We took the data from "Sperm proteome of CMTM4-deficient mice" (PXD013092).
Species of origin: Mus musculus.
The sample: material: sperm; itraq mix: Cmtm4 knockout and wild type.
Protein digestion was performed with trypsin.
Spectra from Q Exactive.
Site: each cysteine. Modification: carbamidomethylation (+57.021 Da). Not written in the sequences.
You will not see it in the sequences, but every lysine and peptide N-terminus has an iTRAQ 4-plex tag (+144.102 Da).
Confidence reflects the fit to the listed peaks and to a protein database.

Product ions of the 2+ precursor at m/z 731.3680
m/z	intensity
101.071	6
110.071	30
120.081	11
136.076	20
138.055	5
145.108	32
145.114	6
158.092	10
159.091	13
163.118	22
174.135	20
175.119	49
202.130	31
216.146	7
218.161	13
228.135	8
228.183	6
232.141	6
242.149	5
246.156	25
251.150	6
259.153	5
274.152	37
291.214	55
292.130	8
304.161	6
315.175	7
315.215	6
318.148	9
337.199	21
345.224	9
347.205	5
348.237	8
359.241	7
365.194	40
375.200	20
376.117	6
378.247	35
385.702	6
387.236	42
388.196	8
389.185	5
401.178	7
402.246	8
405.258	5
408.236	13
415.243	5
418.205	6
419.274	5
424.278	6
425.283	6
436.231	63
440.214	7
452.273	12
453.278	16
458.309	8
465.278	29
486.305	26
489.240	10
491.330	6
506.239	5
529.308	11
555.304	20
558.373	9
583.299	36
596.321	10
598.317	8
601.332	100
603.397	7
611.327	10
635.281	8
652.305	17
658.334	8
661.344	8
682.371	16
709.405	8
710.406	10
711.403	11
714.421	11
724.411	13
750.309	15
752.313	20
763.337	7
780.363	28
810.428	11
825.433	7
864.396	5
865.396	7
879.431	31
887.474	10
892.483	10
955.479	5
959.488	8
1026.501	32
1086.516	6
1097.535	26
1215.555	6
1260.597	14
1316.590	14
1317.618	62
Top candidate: GYAFVQYANER
Conf.: 99%
Mods: only the fixed ones; Mass error: +3.0 ppm; Bond coverage: 10 of 10; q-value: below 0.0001; Protein: RNA-binding protein Raly (Raly, Q64012)
Labelled peaks:
101.071 imm(Q)
120.081 imm(F)
136.076 imm(Y)
145.108 tag ion
158.092 y1-NH3
174.135 a1
175.119 y1
202.130 b1
304.161 y2
337.199 a2
365.194 b2
375.200 internal-FVQ
401.178 y3-NH3
408.236 a3
418.205 y3
436.231 b3
489.240 y4
555.304 a4
583.299 b4
635.281 y5-NH3
652.305 y5
682.371 b5
763.337 y6-NH3
780.363 y6
810.428 b6
879.431 y7
955.479 b7-H2O
1026.501 y8
1097.535 y9
1260.597 y10